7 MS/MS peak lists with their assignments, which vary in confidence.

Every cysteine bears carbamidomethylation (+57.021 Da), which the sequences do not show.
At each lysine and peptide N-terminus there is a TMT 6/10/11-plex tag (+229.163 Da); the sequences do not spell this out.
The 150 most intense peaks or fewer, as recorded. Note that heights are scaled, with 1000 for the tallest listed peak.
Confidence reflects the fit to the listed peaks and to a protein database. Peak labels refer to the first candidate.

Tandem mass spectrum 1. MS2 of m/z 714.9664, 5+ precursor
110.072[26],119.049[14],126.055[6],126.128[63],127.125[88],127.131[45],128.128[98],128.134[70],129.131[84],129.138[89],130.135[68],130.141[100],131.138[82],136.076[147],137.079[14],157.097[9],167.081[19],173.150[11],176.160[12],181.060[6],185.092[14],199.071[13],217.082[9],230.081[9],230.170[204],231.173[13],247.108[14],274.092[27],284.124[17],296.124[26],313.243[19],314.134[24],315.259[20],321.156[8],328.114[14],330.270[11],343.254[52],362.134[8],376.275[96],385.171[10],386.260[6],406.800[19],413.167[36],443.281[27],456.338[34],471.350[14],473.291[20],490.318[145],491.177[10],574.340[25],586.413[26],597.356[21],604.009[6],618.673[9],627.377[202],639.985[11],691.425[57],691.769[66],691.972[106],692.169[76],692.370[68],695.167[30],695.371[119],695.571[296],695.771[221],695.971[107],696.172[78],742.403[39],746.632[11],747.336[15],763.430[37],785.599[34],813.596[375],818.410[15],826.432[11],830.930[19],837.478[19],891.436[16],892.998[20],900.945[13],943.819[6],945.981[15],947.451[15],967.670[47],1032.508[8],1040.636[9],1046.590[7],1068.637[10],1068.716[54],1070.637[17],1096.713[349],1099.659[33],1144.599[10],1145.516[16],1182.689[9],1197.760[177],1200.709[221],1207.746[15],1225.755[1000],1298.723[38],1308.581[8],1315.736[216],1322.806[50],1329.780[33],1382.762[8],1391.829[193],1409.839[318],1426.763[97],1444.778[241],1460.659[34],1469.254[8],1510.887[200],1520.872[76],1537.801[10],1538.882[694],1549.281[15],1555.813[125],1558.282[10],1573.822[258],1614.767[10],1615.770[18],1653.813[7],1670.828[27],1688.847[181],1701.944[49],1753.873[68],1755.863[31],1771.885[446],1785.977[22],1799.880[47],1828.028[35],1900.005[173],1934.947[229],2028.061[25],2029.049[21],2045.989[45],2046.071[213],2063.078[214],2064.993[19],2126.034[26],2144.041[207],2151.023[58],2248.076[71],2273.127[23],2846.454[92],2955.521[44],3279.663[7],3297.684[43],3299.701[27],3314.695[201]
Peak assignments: 376.28 y1, 490.32 y2, 627.38 y3, 742.40 y4, 1099.66 y5, 1200.71 y6, 1315.74 y7, 1444.78 y8, 1573.82 y9, 1688.85 y10, 1614.77 y21^2, 343.25 b1, 456.34 b2, 813.60 b3, 967.67 b5, 1096.71 b6, 1225.76 b7, 1322.81 b8, 1409.84 b9, 1538.88 b10, 1701.94 b11, 473.29 y2-NH3, 1182.69 y6-H2O, 1426.76 y8-H2O, 1555.81 y9-H2O, 1670.83 y10-H2O, 1771.89 y11-H3PO4, 1934.95 y12-H3PO4, 1032.51 y13-H3PO4^2, 2151.02 y14-H3PO4, 2248.08 y15-H3PO4, 1207.75 b7-H2O, 1391.83 b9-H2O, 1520.87 b10-H2O, 893.00 b12-H3PO4^2, 1900.01 b13-H3PO4, 2273.13 b16-H3PO4, 2846.45 b19-H3PO4, 1549.28 b21-H3PO4^2, 315.26 a1, 785.60 a3, 1068.72 a6, 1197.76 a7, 1510.89 a10, 695.37 prec-H3PO4^5, 157.10 PS-CO internal, 167.08 PS-H2O internal, 185.09 PS internal, 199.07 SE-H2O internal, 217.08 SE internal, 284.12 PGE internal, 296.12 EPS-H2O internal, 314.13 EPS internal, 413.17 PGEE internal, 471.35 LK internal, 574.34 DTK internal, 110.07 imm(H), 136.08 imm(Y), 230.17 tag ion, 126.13 reporter, 127.13 reporter, 127.13 reporter, 128.13 reporter, 128.13 reporter, 129.13 reporter, 129.14 reporter, 130.14 reporter, 130.14 reporter, 131.14 reporter, 137.08 imm(Y) 13C, 231.17 tag ion 13C, 695.57 prec-H3PO4^5 13C, 695.77 prec-H3PO4^5 13C2, 695.97 prec-H3PO4^5 13C3
Shortlist:
1. LLKPGEEPSEYT(+79.97)DEEDTKDHNK 0.98
PTMs: phosphorylation on T12 | Theoretical neutral mass: 3569.7950 Da | From protein: Membrane-associated progesterone receptor component 2 (PGRMC2, O15173) | Location: 200-221 | Neutral mass: 3569.796 Da | Order not fixed by the main ion series: P4-G5

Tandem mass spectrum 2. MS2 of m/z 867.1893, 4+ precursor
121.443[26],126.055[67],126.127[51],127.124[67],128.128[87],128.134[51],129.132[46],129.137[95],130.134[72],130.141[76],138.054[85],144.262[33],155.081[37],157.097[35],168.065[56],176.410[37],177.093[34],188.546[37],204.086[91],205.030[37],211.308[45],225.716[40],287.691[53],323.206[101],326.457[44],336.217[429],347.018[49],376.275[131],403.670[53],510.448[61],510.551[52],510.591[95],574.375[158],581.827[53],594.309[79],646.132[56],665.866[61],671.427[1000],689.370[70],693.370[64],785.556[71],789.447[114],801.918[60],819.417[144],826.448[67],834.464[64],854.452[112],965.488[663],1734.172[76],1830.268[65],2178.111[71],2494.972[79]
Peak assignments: 376.28 y1, 574.38 y3, 287.69 y3^2, 671.43 y4, 336.22 y4^2, 594.31 b4, 693.37 b5, 965.49 b8, 819.42 b7-H2O, 155.08 PG internal, 157.10 VG internal, 126.13 reporter, 127.12 reporter, 128.13 reporter, 128.13 reporter, 129.13 reporter, 129.14 reporter, 130.13 reporter, 130.14 reporter
Shortlist:
1. YGGSVGSQPPPVAPEPGPVPSS(+79.97)PSQEPPTK 0.45
2. YGGSVGSQPPPVAPEPGPVPS(+79.97)SPSQEPPTK 0.10
3. YGGSVGSQPPPVAPEPGPVPSSPS(+79.97)QEPPTK 0.05
4. another sequence or form 0.40
Neutral mass: 3464.728 Da

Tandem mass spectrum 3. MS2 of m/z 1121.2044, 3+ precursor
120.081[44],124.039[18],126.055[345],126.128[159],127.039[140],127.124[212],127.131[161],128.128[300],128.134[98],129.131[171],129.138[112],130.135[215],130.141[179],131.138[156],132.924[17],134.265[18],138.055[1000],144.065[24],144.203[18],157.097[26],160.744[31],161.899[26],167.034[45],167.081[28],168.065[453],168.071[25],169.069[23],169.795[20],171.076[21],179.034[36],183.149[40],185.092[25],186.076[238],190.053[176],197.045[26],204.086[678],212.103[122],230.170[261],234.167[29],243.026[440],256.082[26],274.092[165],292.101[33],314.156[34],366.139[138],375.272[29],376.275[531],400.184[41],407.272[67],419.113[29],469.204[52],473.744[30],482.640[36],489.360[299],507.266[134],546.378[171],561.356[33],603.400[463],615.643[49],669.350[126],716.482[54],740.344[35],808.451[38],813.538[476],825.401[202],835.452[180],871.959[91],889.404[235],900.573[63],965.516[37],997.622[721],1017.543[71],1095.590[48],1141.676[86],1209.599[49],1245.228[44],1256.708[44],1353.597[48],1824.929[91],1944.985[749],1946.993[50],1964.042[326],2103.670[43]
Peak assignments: 376.28 y1, 489.36 y2, 546.38 y3, 603.40 y4, 716.48 y5, 813.54 y6, 407.27 y6^2, 900.57 y7, 997.62 y8, 1141.68 y10, 1256.71 y11, 669.35 b4-CH4SO, 889.40 b6-H3PO4, 400.18 SPNT internal, 120.08 imm(F), 230.17 tag ion, 126.13 reporter, 127.12 reporter, 127.13 reporter, 128.13 reporter, 128.13 reporter, 129.13 reporter, 129.14 reporter, 130.14 reporter, 130.14 reporter, 131.14 reporter
Shortlist:
1. M(+15.99)QNNSS(+79.97)PSISPNTSFTSDGSPSPLGGIK 0.50
2. M(+15.99)QNNS(+79.97)SPSISPNTSFTSDGSPSPLGGIK 0.20
3. M(+15.99)QNNSSPSIS(+79.97)PNTSFTSDGSPSPLGGIK 0.15
4. another sequence or form 0.15
Neutral mass: 3360.591 Da

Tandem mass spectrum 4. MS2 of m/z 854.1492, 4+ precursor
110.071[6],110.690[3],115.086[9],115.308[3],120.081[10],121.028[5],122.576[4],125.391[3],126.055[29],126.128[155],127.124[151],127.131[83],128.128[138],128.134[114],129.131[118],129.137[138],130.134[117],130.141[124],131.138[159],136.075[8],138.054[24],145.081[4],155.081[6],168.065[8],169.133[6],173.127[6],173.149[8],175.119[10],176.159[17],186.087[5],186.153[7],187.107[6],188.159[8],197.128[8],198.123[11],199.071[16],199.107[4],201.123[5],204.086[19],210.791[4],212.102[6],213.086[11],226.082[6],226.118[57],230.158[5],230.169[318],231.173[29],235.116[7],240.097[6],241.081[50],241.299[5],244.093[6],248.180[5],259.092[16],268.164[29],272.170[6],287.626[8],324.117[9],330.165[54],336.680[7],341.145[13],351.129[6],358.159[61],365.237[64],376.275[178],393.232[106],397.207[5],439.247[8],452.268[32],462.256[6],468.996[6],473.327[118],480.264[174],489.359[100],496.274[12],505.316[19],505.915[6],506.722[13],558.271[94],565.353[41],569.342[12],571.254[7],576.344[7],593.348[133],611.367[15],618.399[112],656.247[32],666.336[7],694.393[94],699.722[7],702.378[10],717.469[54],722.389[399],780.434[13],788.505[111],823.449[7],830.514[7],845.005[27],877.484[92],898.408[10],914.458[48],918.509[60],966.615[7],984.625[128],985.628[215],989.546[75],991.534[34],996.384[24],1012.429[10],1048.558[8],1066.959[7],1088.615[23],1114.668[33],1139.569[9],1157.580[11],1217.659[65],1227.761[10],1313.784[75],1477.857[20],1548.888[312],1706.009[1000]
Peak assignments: 175.12 y1, 569.34 y5, 780.43 y7, 877.48 y8, 439.25 y8^2, 991.53 y9, 496.27 y9^2, 656.25 b4, 996.38 b7, 122.58 y2-H2O^2, 558.27 b4-H3PO4, 898.41 b7-H3PO4, 230.17 tag ion, 126.13 reporter, 127.12 reporter, 127.13 reporter, 128.13 reporter, 128.13 reporter, 129.13 reporter, 129.14 reporter, 130.13 reporter, 130.14 reporter, 131.14 reporter, 231.17 tag ion 13C
Shortlist:
1. SGS(+79.97)DPQDINEQEESEVNAIANPPNPLPSR 0.40
2. S(+79.97)GSDPQDINEQEESEVNAIANPPNPLPSR 0.20
3. another sequence or form 0.40
Neutral mass: 3412.568 Da

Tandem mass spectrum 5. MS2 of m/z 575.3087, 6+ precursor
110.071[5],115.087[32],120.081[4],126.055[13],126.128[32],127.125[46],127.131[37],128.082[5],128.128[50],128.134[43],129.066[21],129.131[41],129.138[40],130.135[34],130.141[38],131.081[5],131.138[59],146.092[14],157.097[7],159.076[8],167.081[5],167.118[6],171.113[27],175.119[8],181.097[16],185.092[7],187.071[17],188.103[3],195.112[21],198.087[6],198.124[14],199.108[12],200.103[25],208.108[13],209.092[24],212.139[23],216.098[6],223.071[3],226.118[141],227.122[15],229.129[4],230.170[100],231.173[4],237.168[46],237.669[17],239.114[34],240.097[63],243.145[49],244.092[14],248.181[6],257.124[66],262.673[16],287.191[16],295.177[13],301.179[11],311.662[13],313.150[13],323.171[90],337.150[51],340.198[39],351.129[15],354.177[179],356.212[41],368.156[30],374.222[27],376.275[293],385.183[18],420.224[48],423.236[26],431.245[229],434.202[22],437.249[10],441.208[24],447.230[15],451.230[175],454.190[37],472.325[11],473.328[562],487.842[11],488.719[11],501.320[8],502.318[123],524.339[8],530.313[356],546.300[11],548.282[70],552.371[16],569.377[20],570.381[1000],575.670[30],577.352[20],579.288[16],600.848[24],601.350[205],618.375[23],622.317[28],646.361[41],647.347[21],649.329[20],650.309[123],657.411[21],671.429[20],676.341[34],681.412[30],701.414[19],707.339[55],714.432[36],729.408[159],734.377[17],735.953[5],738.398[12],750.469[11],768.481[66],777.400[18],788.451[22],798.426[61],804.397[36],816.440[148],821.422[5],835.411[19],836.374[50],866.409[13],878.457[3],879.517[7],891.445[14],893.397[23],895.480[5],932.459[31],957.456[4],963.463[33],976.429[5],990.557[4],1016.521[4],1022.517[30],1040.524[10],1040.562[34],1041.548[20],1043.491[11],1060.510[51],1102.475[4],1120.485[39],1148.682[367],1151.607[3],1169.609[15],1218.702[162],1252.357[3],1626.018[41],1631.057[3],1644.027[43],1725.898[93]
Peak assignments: 376.28 y1, 473.33 y2, 237.17 y2^2, 570.38 y3, 671.43 y4, 768.48 y5, 1218.70 y9, 287.19 b1, 374.22 b2, 431.25 b3, 530.31 b4, 601.35 b5, 729.41 b6, 816.44 b7, 1041.55 b9, 1169.61 b10, 552.37 y3-H2O, 750.47 y5-H2O, 879.52 y6-NH3, 600.85 y9-H2O^2, 356.21 b2-H2O, 798.43 b7-H2O, 895.48 b8-H2O, 1151.61 b10-H2O, 502.32 a4, 701.41 a6, 788.45 a7, 157.10 GV internal, 167.08 SP-H2O internal, 167.12 PP-CO internal, 171.11 VA internal, 181.10 PT-H2O internal, 185.09 SP internal, 188.10 QS-CO internal, 195.11 PP internal, 198.09 QS-H2O internal, 198.12 PQ-CO internal, 199.11 PT internal, 200.10 AQ internal, 216.10 QS internal, 226.12 PQ internal, 229.13 QQ-CO internal, 257.12 QQ internal, 313.15 QSP internal, 323.17 QPP internal, 354.18 PQQ internal, 385.18 QQQ internal, 420.22 QPPP internal, 441.21 QSPQ internal, 451.23 PQQP internal, 548.28 PQQPP internal, 579.29 PPQQQ internal, 649.33 PPQQPT internal, 676.34 PPPQQQ internal, 230.17 tag ion, 126.13 reporter, 127.13 reporter, 127.13 reporter, 128.13 reporter, 128.13 reporter, 129.13 reporter, 129.14 reporter, 130.14 reporter, 130.14 reporter, 131.14 reporter, 227.12 PQ internal 13C, 231.17 tag ion 13C, 237.67 y2^2 13C
Shortlist:
1. GSGVAQSPQQPPPQQQQQQPPQQPTPPK 0.99
PTMs: only the fixed ones | Theoretical neutral mass: 3445.8108 Da | From protein: Phosphofurin acidic cluster sorting protein 1 (PACS1, Q6VY07) | Location: 22-49 | Neutral mass: 3445.809 Da | Order not fixed by the main ion series: P8-Q9, P11-Q19, P20-Q23

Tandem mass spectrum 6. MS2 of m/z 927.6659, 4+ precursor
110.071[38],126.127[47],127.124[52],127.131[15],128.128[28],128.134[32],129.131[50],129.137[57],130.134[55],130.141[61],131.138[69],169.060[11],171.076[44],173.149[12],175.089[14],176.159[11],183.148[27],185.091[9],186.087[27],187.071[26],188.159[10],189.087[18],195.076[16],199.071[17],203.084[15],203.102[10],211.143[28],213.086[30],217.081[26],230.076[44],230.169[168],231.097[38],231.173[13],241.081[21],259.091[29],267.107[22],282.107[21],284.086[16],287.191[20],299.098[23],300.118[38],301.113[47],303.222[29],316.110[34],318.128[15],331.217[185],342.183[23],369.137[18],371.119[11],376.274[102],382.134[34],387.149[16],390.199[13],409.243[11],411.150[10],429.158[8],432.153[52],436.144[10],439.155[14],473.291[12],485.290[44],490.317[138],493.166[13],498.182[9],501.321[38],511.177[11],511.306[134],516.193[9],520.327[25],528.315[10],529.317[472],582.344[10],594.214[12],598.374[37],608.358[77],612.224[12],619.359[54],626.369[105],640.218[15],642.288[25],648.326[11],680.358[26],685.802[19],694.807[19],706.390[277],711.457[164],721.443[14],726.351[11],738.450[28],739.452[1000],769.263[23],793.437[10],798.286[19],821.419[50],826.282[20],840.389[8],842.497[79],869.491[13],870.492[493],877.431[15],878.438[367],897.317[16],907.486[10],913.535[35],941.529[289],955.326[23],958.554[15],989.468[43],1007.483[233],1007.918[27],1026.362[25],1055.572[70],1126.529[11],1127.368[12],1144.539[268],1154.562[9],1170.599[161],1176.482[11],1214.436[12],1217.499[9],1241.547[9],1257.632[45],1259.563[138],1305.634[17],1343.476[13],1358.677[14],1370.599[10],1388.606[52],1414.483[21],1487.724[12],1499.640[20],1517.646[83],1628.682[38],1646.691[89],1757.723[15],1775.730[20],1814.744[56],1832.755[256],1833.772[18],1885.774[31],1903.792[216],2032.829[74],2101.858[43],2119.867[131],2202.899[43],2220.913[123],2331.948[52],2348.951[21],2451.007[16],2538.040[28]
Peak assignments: 376.27 y1, 490.32 y2, 619.36 y3, 706.39 y4, 821.42 y5, 878.44 y6, 1007.48 y7, 1144.54 y8, 1259.56 y9, 1388.61 y10, 694.81 y10^2, 1517.65 y11, 1646.69 y12, 1775.73 y13, 1832.76 y14, 1903.79 y15, 2032.83 y16, 2119.87 y17, 2220.91 y18, 2451.01 y20, 2538.04 y21, 331.22 b1, 529.32 b3, 626.37 b4, 739.45 b5, 870.49 b6, 941.53 b7, 1055.57 b8, 1170.60 b9, 1257.63 b10, 1358.68 b11, 1487.72 b12, 473.29 y2-NH3, 989.47 y7-H2O, 1126.53 y8-H2O, 1241.55 y9-H2O, 1370.60 y10-H2O, 685.80 y10-H2O^2, 1499.64 y11-H2O, 1628.68 y12-H2O, 1757.72 y13-H2O, 1814.74 y14-H2O, 1885.77 y15-H2O, 1007.92 y16-H2O^2, 2101.86 y17-H2O, 2202.90 y18-H2O, 2331.95 y19-H2O, 1217.50 y20-NH3^2, 511.31 b3-H2O, 608.36 b4-H2O, 721.44 b5-H2O, 303.22 a1, 501.32 a3, 598.37 a4, 711.46 a5, 842.50 a6, 913.54 a7, 169.06 GE-H2O internal, 171.08 ST-H2O internal, 175.09 MA-CO internal, 183.15 PL-CO internal, 186.09 AN internal, 187.07 GE internal, 189.09 ST internal, 199.07 SE-H2O internal, 203.08 MA internal, 203.10 TE-CO internal, 211.14 PL internal, 213.09 TE-H2O internal, 217.08 SE internal, 230.08 ND internal, 231.10 TE internal, 241.08 EE-H2O internal, 259.09 EE internal, 267.11 HE internal, 300.12 STE-H2O internal, 301.11 AND internal, 318.13 STE internal, 342.18 PLM internal, 382.13 EDH internal, 387.15 EAGE internal, 409.24 PTPL internal, 432.15 MAND internal, 439.16 DHEG internal, 511.18 EEDH internal, 642.29 PLMAND internal, 110.07 imm(H), 230.17 tag ion, 126.13 reporter, 127.12 reporter, 127.13 reporter, 128.13 reporter, 128.13 reporter, 129.13 reporter, 129.14 reporter, 130.13 reporter, 130.14 reporter, 131.14 reporter, 231.17 tag ion 13C, 1833.77 y14 13C
Shortlist:
1. TPTPLMANDSTETSEAGEEEEDHEGDSENK 0.99
PTMs: only the fixed ones | Theoretical neutral mass: 3706.6318 Da | From protein: Synaptic vesicle membrane protein VAT-1 homolog-like (VAT1L, Q9HCJ6) | Location: 383-412 | Neutral mass: 3706.634 Da | Order not fixed by the main ion series: P2-T3

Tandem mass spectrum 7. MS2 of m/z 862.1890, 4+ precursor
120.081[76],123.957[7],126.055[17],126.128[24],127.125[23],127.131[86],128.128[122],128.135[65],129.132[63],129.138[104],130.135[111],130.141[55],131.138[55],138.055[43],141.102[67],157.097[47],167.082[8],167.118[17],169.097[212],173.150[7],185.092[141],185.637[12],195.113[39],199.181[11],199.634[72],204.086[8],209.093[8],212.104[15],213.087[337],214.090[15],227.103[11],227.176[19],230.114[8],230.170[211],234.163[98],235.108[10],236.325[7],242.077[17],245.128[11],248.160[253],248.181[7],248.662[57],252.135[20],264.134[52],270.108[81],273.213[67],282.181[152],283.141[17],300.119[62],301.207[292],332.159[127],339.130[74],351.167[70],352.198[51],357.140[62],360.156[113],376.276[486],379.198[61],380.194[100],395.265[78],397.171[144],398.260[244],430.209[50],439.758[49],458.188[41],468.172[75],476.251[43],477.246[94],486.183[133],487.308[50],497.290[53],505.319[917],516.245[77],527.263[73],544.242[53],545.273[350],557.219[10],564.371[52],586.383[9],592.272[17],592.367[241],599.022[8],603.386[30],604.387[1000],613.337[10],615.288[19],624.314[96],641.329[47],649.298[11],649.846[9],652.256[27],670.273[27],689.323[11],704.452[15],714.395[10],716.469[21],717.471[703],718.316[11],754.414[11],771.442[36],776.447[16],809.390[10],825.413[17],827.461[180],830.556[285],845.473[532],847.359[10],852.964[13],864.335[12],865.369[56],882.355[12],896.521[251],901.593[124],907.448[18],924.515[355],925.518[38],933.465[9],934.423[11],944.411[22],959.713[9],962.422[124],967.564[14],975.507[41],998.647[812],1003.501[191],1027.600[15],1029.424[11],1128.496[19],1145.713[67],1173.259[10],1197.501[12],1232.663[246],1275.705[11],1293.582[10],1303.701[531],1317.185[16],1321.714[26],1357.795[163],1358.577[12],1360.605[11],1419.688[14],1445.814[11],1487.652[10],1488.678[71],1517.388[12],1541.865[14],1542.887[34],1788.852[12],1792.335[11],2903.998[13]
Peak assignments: 376.28 y1, 505.32 y2, 604.39 y3, 717.47 y4, 830.56 y5, 901.59 y6, 998.65 y7, 1145.71 y8, 1357.80 y10, 1541.87 y12, 771.44 y12^2, 301.21 b1, 398.26 b2, 592.37 b4, 776.45 b6, 1419.69 b13, 487.31 y2-H2O, 586.38 y3-H2O, 845.47 b7-H3PO4, 1321.71 b13-H3PO4, 273.21 a1, 564.37 a4, 141.10 AP-CO internal, 157.10 PS-CO internal, 167.08 PS-H2O internal, 167.12 PP-CO internal, 169.10 AP internal, 185.09 PS internal, 195.11 PP internal, 199.18 LL-CO internal, 209.09 EP-H2O internal, 212.10 PGG internal, 213.09 PD internal, 227.10 EP internal, 227.18 LL internal, 245.13 FP internal, 252.14 PPG internal, 270.11 PDG internal, 282.18 PAL internal, 283.14 PGGA internal, 300.12 SPD internal, 357.14 PDGS internal, 360.16 PDF internal, 379.20 PPPS internal, 380.19 PPGGA internal, 395.27 PALL internal, 397.17 PSPD internal, 476.25 PPPPS internal, 477.25 PPPGGA internal, 486.18 PDGSE internal, 544.24 PSPDF internal, 641.33 PDFPAL internal, 120.08 imm(F), 230.17 tag ion, 126.13 reporter, 127.13 reporter, 127.13 reporter, 128.13 reporter, 128.14 reporter, 129.13 reporter, 129.14 reporter, 130.14 reporter, 130.14 reporter, 131.14 reporter, 214.09 PD internal 13C
Shortlist:
1. APPPPSS(+79.97)PPPGGAPDGSEPSPDFPALLVEK 0.98
PTMs: phosphorylation on S7 | Theoretical neutral mass: 3444.7260 Da | From protein: Phosphatidylinositol 3-kinase regulatory subunit beta (PIK3R2, O00459) | Location: 257-286 | Neutral mass: 3444.727 Da | Order not fixed by the main ion series: P5-S6, S7-A13, P14-E18, P19-S20, P21-D22

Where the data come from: This sample is of Homo sapiens origin. Proteolytic enzyme: trypsin. The mass spectrometer used for acquisition was Q Exactive. Note that fragments of known charge are reported as if singly charged.